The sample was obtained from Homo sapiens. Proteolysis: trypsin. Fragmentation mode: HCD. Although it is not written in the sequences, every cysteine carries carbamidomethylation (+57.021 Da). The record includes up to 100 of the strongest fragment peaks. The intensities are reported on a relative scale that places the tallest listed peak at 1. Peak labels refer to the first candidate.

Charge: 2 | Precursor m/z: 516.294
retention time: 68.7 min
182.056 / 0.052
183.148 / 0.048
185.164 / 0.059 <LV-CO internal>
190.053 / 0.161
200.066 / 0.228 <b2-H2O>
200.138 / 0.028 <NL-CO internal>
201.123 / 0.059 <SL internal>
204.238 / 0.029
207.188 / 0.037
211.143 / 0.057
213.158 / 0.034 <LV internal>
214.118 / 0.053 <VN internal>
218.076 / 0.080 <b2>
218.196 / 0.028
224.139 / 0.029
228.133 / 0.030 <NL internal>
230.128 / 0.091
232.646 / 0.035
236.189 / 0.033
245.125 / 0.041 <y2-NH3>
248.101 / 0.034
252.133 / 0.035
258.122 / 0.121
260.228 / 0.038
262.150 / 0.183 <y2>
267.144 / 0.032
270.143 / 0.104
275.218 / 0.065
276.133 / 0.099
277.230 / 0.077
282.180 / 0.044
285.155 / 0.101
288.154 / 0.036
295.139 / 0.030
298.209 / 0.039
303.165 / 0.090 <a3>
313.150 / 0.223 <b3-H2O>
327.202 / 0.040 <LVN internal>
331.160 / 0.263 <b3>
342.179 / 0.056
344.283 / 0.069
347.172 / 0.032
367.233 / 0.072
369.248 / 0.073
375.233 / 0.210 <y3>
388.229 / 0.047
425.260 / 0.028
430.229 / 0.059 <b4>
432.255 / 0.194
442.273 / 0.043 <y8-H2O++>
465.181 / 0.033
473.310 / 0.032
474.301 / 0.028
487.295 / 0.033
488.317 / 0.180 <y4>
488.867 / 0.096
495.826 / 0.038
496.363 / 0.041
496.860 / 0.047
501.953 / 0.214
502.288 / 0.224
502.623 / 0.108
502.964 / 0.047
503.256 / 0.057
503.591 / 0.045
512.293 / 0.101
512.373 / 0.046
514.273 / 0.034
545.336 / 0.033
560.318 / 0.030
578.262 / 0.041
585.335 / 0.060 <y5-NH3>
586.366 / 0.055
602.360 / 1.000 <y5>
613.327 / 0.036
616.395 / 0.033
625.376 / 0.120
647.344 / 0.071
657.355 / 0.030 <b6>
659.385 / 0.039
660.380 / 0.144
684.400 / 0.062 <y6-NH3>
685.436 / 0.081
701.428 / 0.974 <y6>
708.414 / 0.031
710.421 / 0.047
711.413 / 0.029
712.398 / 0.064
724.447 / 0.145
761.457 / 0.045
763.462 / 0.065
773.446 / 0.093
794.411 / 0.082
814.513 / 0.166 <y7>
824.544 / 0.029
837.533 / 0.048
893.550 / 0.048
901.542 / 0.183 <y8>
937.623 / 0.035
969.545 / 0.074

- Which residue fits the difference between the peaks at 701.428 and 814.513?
  Taking the difference yields 113.085, in agreement with leucine or isoleucine (L/I), residue mass 113.084.

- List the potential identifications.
  [Carbamyl]-SSLVNLLSR
Confidence: firm
Runners-up: nothing close

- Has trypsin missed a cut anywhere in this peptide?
  None were missed.

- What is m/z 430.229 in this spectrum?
  m/z 430.229 is b4: the first 4 residues (SSLV), charge 1+.